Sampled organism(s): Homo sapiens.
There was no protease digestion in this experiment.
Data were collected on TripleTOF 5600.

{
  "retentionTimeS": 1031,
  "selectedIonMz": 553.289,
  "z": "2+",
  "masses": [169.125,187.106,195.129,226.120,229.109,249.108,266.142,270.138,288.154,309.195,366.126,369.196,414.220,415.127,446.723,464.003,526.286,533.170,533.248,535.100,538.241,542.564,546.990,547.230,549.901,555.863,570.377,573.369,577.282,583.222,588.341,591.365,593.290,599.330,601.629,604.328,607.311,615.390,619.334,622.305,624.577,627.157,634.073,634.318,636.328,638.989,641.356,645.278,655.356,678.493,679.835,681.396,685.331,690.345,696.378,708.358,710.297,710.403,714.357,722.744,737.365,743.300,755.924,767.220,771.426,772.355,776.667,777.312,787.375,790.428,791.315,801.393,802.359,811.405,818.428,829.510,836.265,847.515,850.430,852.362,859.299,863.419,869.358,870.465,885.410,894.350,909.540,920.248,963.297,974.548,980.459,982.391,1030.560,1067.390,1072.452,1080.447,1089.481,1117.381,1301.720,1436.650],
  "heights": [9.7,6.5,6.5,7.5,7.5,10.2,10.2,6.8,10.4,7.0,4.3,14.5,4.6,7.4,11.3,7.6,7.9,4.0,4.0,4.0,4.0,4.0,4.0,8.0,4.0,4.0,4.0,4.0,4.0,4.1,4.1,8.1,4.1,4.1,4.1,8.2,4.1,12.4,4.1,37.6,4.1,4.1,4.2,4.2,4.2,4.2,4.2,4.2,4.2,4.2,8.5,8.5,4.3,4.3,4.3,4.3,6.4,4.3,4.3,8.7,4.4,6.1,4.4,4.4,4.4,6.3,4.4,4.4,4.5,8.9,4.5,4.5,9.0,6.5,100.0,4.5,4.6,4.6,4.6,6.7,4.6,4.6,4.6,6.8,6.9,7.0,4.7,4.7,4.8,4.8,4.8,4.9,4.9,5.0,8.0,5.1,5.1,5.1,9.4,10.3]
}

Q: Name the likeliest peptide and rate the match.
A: MPPAPVPAGTPA
Reliability: secure
Not ruled out: none in contention

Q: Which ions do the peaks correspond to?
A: 187.106 y2, 288.154 y3, 974.548 y11, 229.109 b2, 593.290 b6, 690.345 b7, 818.428 b9, 270.138 y3-H2O, 790.428 a9, 226.120 int(PAG)

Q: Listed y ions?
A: y2, y3 and y11.

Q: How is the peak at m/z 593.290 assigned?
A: m/z 593.290 is labelled b6, which refers to the first 6 residues (MPPAPV), charge 1+.